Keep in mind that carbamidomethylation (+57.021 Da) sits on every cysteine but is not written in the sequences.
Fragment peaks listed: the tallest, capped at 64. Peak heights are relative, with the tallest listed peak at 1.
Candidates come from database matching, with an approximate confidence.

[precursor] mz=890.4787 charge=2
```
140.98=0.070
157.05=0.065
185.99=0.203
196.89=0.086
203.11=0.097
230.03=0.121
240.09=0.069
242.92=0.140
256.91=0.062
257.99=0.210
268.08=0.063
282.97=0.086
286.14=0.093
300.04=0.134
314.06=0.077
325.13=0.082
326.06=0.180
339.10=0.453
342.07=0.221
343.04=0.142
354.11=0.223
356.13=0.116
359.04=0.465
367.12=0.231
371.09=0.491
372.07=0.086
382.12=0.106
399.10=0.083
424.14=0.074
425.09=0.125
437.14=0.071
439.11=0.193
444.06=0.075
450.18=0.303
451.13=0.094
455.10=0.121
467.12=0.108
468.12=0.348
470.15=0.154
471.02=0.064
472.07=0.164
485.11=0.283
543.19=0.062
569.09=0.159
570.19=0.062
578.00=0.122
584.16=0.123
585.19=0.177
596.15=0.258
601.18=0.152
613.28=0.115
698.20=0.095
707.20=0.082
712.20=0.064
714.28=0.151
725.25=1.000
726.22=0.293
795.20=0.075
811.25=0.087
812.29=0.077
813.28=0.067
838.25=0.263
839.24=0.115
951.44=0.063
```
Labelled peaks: 203.11 y2; 601.18 y7; 367.12 b4; 468.12 b5; 596.15 b6; 725.25 b7; 838.25 b8; 951.44 b9; 300.04 y3-NH3; 371.09 y4-NH3; 485.11 y6-NH3; 584.16 y7-NH3; 450.18 b5-H2O; 707.20 b7-H2O; 339.10 a4; 372.07 y4-NH3 isotope; 726.22 b7 isotope; 839.24 b8 isotope
Candidate: [Gln->pyro-Glu]-QAAITQEILEVVGGANAL
Confidence in the match: probable
Formula: C78H130N20O27 | Monoisotopic mass: 1778.9414 Da | Precursor error: +0.8 ppm | Intensity explained: 46% | Bond coverage: 8 of 17 | From protein: ATP synthase gamma chain (atpG, Q112Z7) | Protein's organism: Trichodesmium erythraeum | Observed mass: 1778.943 Da | Order taken from the database: Q1-I4, E10-V11, V12-N16, A17-L18

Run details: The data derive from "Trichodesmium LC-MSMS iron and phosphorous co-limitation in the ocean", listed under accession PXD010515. This one is from Trichodesmium erythraeum IMS101. Experimental condition: strain: IMS101. For digestion, trypsin was used. Acquisition was done on Orbitrap Fusion. Fragment m/z values are accurate only to about 0.5.